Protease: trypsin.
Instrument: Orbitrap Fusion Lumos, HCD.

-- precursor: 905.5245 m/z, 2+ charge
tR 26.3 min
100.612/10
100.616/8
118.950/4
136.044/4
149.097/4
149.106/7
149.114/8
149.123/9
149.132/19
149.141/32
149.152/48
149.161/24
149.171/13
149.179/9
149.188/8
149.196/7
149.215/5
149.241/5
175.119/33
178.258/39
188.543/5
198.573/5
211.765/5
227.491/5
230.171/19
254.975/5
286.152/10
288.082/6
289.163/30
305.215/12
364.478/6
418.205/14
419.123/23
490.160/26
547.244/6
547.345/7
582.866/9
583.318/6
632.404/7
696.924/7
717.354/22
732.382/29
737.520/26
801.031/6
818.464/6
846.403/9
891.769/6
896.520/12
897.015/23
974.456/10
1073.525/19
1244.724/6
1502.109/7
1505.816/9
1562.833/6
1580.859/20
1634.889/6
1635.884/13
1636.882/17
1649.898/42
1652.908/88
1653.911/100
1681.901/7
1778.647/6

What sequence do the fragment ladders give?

At charge 2+, a precursor m/z of 905.5245 gives a neutral mass of 1809.034 Da.

Reading the y ions from the C-terminus, with water plus a proton (19.018) as the start:
y1 175.119: +156.101 = R
y2 289.163: +114.044 = N
y3 418.205: +129.042 = E
y4 547.244: +129.039 = E
y6 717.354: +170.110 = possibly A + V, or G + L/I (order not shown)
y7 846.403: +129.049 = E
y8 974.456: +128.053 = Q
y9 1073.525: +99.069 = V
Delta (MH+ - last y): 736.52 = K(+304.21) with the terminal +304.21

So far the sequence reads (tmtpro)-K(tmtpro)VQE(170.110 Da)EENR, with masses in place of the unread parts.

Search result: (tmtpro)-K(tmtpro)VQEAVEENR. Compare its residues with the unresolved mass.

The gap of 170.110 is AV, calculated 170.106.
The whole peptide comes to 1809.024 Da, against 1809.034 measured.

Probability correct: 0.99
Peaks accounted for:
175.119 → y1
289.163 → y2
305.215 → tag ion
418.205 → y3
547.244 → y4
582.866 → b5++
632.404 → b6++
696.924 → b7++
717.354 → y6
737.520 → b1
818.464 → b9++
846.403 → y7
896.520 → precursor-H2O++
897.015 → precursor-NH3++
974.456 → y8
1073.525 → y9